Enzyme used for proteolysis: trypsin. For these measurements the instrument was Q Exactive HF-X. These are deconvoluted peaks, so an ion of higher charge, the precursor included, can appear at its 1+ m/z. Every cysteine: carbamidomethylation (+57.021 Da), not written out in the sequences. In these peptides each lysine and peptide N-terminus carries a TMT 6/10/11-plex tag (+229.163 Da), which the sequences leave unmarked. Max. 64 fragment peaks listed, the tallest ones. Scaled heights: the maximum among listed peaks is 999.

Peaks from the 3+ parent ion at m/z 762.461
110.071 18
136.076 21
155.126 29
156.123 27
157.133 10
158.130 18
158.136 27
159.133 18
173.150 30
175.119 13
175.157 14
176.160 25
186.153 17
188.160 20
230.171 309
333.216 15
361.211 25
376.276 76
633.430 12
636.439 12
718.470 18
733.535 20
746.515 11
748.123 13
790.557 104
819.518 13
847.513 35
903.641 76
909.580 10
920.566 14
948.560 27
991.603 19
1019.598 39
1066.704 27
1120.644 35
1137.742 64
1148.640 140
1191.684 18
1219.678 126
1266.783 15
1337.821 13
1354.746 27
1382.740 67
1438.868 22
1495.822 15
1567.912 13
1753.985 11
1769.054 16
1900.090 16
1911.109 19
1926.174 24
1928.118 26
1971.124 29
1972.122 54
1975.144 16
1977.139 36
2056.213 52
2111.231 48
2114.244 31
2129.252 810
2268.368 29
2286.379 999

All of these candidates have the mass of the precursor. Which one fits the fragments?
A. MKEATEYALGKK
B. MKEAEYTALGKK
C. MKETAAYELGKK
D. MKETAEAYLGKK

MKETAEAYLGKK (D).

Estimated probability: 99%
Peak assignments:
Y immonium	136.076
cleaved tag	230.171
a1	333.216
b1	361.211
y1	376.276
b2	718.470
y2	733.535
y3	790.557
a3	819.518
b3	847.513
y4	903.641
a4	920.566
b4	948.560
a5	991.603
b5	1019.598
y5	1066.704
a6	1120.644
y6	1137.742
b6	1148.640
a7	1191.684
b7	1219.678
y7	1266.783
y8	1337.821
a8	1354.746
b8	1382.740
y9	1438.868
b9	1495.822
y10	1567.912